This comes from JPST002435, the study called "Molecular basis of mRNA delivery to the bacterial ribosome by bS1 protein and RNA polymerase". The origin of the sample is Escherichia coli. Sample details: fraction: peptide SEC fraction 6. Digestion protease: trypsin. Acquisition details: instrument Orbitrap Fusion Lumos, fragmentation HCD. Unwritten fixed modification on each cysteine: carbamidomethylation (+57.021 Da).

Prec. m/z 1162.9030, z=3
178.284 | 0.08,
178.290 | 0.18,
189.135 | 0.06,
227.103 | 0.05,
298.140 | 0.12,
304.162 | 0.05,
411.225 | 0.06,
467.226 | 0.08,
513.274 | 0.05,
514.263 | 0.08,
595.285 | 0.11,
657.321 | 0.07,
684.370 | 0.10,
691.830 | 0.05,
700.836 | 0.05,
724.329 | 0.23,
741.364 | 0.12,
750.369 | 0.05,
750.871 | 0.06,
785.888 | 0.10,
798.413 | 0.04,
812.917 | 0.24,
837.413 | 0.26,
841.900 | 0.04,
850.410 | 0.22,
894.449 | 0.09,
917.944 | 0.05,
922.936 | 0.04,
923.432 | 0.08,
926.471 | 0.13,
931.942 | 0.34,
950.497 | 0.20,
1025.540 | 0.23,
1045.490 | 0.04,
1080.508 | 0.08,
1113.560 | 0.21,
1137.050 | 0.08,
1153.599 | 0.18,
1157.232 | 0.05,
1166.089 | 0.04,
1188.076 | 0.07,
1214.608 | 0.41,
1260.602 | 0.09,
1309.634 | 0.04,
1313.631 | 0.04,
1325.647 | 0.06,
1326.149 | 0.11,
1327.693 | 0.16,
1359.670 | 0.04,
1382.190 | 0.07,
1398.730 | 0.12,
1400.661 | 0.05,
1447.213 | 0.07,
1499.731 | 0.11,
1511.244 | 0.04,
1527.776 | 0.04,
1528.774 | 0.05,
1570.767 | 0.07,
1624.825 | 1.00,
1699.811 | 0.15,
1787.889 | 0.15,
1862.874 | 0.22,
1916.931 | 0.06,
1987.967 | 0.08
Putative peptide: RIEDGINQVQCSVAEYPEAITYLLEQYDR(+14.02), probability 60%; or RIEDGINQVQCSVAEYPEAITYLLEQYD(+14.02)R, probability 30%
Species: Escherichia coli | Neutral mass: 3485.687 Da
Annotated peaks for the first candidate:
mz,ion
189.135,y1
227.103,internal PE
298.140,internal PEA
304.162,y2
411.225,internal PEAI
467.226,y3
513.274,b9 2+
514.263,b4
595.285,y4
657.321,b11 2+
684.370,b6
691.830,b12-H2O 2+
700.836,b12 2+
724.329,y5
741.364,b13-H2O 2+
750.369,b13 2+
750.871,b13 2+ iso1
785.888,b14 2+
798.413,b7
812.917,y13 2+
837.413,y6
841.900,b15-NH3 2+
850.410,b15 2+
894.449,y14 2+
922.936,b16-H2O 2+
923.432,b16-NH3 2+
926.471,b8
931.942,b16 2+
950.497,y7
1025.540,b9
1080.508,b19 2+
1113.560,y8
1137.050,b20 2+
1153.599,b10
1157.232,p-NH3 3+
1214.608,y9
1260.602,b22-NH3 2+
1313.631,b11
1325.647,b23 2+
1326.149,b23 2+ iso1
1327.693,y10
1382.190,b24 2+
1398.730,y11
1400.661,b12
1499.731,b13
1527.776,y12
1528.774,y12 iso1
1570.767,b14
1624.825,y13
1699.811,b15
1787.889,y14
1862.874,b16
1916.931,y15
1987.967,y16